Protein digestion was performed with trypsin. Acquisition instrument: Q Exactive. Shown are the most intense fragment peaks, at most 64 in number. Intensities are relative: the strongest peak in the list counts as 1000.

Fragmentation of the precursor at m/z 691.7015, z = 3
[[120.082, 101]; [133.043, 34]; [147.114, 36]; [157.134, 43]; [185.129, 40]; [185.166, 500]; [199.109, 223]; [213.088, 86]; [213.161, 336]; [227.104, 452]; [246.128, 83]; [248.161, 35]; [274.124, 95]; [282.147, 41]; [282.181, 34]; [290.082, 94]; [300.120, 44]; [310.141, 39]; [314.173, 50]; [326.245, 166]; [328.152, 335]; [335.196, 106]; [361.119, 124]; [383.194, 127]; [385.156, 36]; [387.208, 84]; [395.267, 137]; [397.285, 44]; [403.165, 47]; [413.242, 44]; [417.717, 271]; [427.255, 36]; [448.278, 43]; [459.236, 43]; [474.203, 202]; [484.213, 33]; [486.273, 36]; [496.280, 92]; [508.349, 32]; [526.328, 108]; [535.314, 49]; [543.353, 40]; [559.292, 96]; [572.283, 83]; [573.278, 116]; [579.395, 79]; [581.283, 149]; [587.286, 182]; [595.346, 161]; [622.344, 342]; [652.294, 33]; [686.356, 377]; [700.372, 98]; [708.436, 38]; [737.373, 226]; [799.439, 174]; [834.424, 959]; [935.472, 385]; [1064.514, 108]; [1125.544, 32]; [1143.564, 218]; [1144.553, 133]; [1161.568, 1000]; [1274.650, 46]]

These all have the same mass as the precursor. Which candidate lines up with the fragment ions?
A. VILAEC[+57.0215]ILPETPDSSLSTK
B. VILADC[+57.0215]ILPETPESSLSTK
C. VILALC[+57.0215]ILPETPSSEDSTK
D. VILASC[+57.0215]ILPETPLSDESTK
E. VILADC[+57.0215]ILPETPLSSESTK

Answer: A, VILAEC[+57.0215]ILPETPDSSLSTK.

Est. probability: 99%
Assigned peaks:
mz,ion
1161.57,y11
834.42,y8
185.17,a2
227.10,internal PE
935.47,y9
686.36,b6
622.34,y6
213.16,b2
328.15,internal PET
417.72,y8^2
737.37,y7
199.11,internal TP
1143.56,y11-18
474.20,internal LAEC[+57.0215]
799.44,b7
326.25,b3
581.28,y11^2
1144.55,y11-17
361.12,internal AEC[+57.0215]
526.33,b5
1064.51,y10
335.20,y3
274.12,internal C[+57.0215]I
290.08,internal EC[+57.0215]
213.09,internal PD
387.21,internal C[+57.0215]IL
572.28,y11-18^2
246.13,internal C[+57.0215]I-28
314.17,internal LAE
535.31,y5
403.17,internal EC[+57.0215]I
1274.65,y12
397.29,b4
300.12,internal PDS
157.13,internal LA-28
448.28,y4
459.24,y9-18^2
185.13,internal LA
310.14,internal PET-18
147.11,y1
427.26,internal ILAE
385.16,internal EC[+57.0215]I-18
248.16,y2
133.04,C(cam) immonium